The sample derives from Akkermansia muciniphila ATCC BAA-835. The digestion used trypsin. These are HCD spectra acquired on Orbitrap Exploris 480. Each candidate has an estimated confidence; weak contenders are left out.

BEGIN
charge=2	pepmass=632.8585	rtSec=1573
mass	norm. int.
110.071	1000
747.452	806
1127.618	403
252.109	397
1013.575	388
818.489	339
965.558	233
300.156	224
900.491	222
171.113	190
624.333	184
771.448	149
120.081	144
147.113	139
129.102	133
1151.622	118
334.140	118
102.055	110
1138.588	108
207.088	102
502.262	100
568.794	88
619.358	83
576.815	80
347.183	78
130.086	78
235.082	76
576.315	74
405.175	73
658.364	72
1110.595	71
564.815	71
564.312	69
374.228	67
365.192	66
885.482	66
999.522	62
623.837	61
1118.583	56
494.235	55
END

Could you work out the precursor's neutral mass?
From (m/z − 1.00728) × 2 we get 1263.702 Da.

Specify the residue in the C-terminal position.
That is lysine (K).

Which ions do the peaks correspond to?
y1 at 147.113, y6 at 747.452, y6++ at 374.228, y7 at 818.489, y8 at 965.558, y10 at 1151.622, y10++ at 576.315, b2 at 171.113, b3 at 300.156, y1-H2O at 129.102, y1-NH3 at 130.086, int(GEF) at 334.140, int(GEFA) at 405.175, imm(E) at 102.055, imm(F) at 120.081, y10++ isotope at 576.815

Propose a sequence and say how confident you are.
LGEFAPTRVFK
Confidence in the match: 0.99

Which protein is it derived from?
Small ribosomal subunit protein uS19 (rpsS, B2UMT6), residues 71 to 81.

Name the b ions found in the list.
b2 and b3.